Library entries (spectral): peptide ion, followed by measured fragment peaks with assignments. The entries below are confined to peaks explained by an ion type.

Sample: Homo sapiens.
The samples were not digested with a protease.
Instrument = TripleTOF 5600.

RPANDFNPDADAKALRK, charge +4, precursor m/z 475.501
x=120.0820 y=363 [F immonium]
x=129.1030 y=156 [y(1)-H2O]
x=185.0920 y=44 [int(PD-CO)]
x=213.0870 y=99 [int(PD)]
x=237.1350 y=44 [b(2)-NH3]
x=254.1610 y=65 [b(2)]
x=302.0980 y=37 [int(DAD)]
x=325.2010 y=81 [b(3)]
x=416.2960 y=34 [y(3)]
x=439.2400 y=149 [b(4)]
x=487.3410 y=233 [y(4)]
x=536.2600 y=48 [b(5)-H2O]
x=537.2470 y=98 [b(5)-NH3]
x=554.2710 y=999 [b(5)]
x=599.8270 y=92 [y(11)(2+)]
x=615.4310 y=39 [y(5)]
x=686.4670 y=204 [y(6)]
x=701.3410 y=218 [b(6)]
x=801.5030 y=65 [y(7)]
x=815.3700 y=132 [b(7)]
x=872.5380 y=135 [y(8)]
x=987.5580 y=138 [y(9)]
x=1084.6190 y=847 [y(10)]
P(correct): 99%

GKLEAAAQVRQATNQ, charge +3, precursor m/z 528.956
x=147.0770 y=209 [y(1)]
x=186.1230 y=170 [b(2)]
x=200.1020 y=66 [int(AQ)]
x=243.1340 y=86 [int(LE)]
x=261.1190 y=137 [y(2)]
x=281.1980 y=172 [b(3)-H2O]
x=299.2070 y=105 [b(3)]
x=314.1720 y=84 [int(LEA)]
x=345.1420 y=93 [y(3)-NH3]
x=362.1710 y=66 [y(3)]
x=385.2140 y=84 [b(8)(2+)]
x=410.2420 y=74 [b(4)-H2O]
x=428.2500 y=140 [b(4)]
x=481.2840 y=75 [b(5)-H2O]
x=499.2840 y=138 [b(5)]
x=522.9530 y=75 [prec-H2O(3+)]
x=523.2850 y=186 [prec-NH3(3+)]
x=570.3280 y=288 [b(6)]
x=641.3700 y=174 [b(7)]
x=699.3510 y=87 [y(6)-H2O]
x=700.3340 y=76 [y(6)-NH3]
x=717.3670 y=80 [y(6)]
x=769.4190 y=179 [b(8)]
x=799.4170 y=138 [y(7)-NH3]
x=816.4280 y=134 [y(7)]
x=1024.6100 y=153 [b(10)]
x=1140.5820 y=90 [y(11)-NH3]
x=1152.6530 y=150 [b(11)]
x=1195.6920 y=89 [a(12)]
x=1223.6899 y=459 [b(12)]
x=1306.7090 y=280 [b(13)-H2O]
x=1324.7150 y=545 [b(13)]
x=1420.7841 y=241 [b(14)-H2O]
x=1438.7860 y=999 [b(14)]
x=1584.8490 y=728 [prec]
P(correct): 99%

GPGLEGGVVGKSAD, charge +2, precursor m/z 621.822
x=127.0860 y=275 [a(2)]
x=155.0820 y=328 [b(2)]
x=212.1030 y=820 [b(3)]
x=214.1180 y=164 [int(GGV)]
x=297.1920 y=999 [a(4)]
x=313.1870 y=112 [int(GGVV)]
x=325.1930 y=203 [b(4)]
x=343.1650 y=250 [int(EGGV)]
x=344.1970 y=102 [int(GKSA)]
x=420.2030 y=164 [y(4)]
x=426.2340 y=152 [a(5)]
x=436.2250 y=125 [b(5)-H2O]
x=454.2280 y=249 [b(5)]
x=477.2250 y=430 [y(5)]
x=555.3030 y=128 [b(13)(2+)]
x=576.3040 y=438 [y(6)]
x=639.3450 y=103 [a(8)]
x=649.3280 y=81 [b(8)-H2O]
x=667.3480 y=150 [b(8)]
x=748.4050 y=86 [b(9)-H2O]
x=766.4150 y=185 [b(9)]
x=789.4100 y=534 [y(9)]
x=900.4480 y=100 [y(10)-H2O]
x=918.4530 y=530 [y(10)]
x=1031.5460 y=113 [y(11)]
x=1088.5590 y=159 [y(12)]
x=1185.6281 y=115 [y(13)]
P(correct): 99%

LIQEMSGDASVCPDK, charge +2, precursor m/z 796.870
x=199.1790 y=999 [a(2)]
x=355.2300 y=543 [b(3)]
x=359.1940 y=816 [y(3)]
x=462.2060 y=908 [y(4)]
x=648.2910 y=443 [y(6)]
x=683.7810 y=283 [y(13)(2+)]
x=891.4030 y=811 [y(9)]
x=978.4160 y=756 [y(10)]
x=1109.4620 y=896 [y(11)]
x=1238.4960 y=382 [y(12)]
x=1348.5520 y=466 [y(13)-H2O]
x=1349.5560 y=786 [y(13)-NH3]
x=1366.5850 y=468 [y(13)]
P(correct): 99%

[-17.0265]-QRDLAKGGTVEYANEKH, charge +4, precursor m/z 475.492
x=102.0550 y=143 [E immonium]
x=110.0720 y=250 [H immonium]
x=136.0760 y=925 [Y immonium]
x=156.0760 y=533 [y(1)]
x=216.0960 y=134 [int(GGT)]
x=284.1690 y=144 [y(2)]
x=366.1390 y=149 [b(3)-NH3]
x=383.1680 y=537 [b(3)]
x=395.2070 y=180 [y(3)-H2O]
x=413.2200 y=143 [y(3)]
x=496.2630 y=426 [b(10)-H2O(2+)]
x=510.2230 y=147 [y(4)-NH3]
x=527.2620 y=558 [y(4)]
x=560.7950 y=142 [b(11)-H2O(2+)]
x=567.2950 y=999 [b(5)]
x=581.2680 y=145 [y(5)-NH3]
x=598.2930 y=705 [y(5)]
x=695.3840 y=189 [b(6)]
x=761.3540 y=543 [y(6)]
x=809.4220 y=181 [b(8)]
x=892.4540 y=399 [b(9)-H2O]
x=910.4710 y=207 [b(9)]
x=1009.5430 y=393 [b(10)]
x=1301.6620 y=204 [b(12)]
P(correct): 99%